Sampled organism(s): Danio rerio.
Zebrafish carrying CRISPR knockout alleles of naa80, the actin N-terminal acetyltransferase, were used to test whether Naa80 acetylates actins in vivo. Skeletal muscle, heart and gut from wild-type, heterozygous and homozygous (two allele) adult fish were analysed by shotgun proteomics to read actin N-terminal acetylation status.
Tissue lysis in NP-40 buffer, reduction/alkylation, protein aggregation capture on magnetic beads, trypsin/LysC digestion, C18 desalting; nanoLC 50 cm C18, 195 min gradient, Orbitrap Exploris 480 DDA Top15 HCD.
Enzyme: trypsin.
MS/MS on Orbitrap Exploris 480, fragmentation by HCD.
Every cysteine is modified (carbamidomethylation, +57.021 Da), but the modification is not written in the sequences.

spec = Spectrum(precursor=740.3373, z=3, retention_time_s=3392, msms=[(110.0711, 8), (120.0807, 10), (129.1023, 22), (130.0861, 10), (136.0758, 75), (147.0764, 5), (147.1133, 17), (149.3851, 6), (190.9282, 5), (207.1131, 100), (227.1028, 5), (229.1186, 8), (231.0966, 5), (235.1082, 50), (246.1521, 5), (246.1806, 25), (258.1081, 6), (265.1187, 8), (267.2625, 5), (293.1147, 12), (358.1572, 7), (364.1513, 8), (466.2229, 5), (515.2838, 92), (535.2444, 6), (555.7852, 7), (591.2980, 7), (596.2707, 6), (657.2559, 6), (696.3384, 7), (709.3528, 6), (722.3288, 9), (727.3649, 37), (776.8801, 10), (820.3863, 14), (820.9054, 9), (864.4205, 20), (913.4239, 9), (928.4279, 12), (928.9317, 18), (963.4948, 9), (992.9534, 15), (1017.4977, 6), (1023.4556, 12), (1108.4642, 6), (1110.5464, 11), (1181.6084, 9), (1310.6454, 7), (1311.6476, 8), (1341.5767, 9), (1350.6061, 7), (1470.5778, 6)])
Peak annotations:
110.0711	immonium H
120.0807	immonium F
129.1023	y1-18
130.0861	y1-17
136.0758	immonium Y
147.1133	y1
207.1131	a2
231.0966	internal ET
235.1082	b2
246.1806	y2
258.1081	internal QE
265.1187	internal YE-28
293.1147	internal YE
364.1513	b3
515.2838	y5
555.7852	y10^2+
591.2980	y11^2+
709.3528	y7-18
727.3649	y7
776.8801	y14^2+
820.3863	y15^2+
864.4205	y8
928.4279	y17^2+
928.9317	y17^2+ iso1
963.4948	y9
992.9534	y18^2+
1110.5464	y10
1181.6084	y11
1310.6454	y12
1311.6476	y12 iso1
Proposed peptide: AYETDSNQEAFVHPDPGDVK
Posterior probability: 99%
Calculated monoisotopic mass: 2217.9815 Da; Precursor error: +3.9 ppm; Cleavages seen: 13 of 19; Source protein: NAD-dependent malic enzyme, mitochondrial isoform X1 (me2, A0AC58JIG3); Neutral mass: 2217.990 Da; Stretches of unproven order: A1-Y2, T4-D5, N7-Q8, P14-D15, P16-D18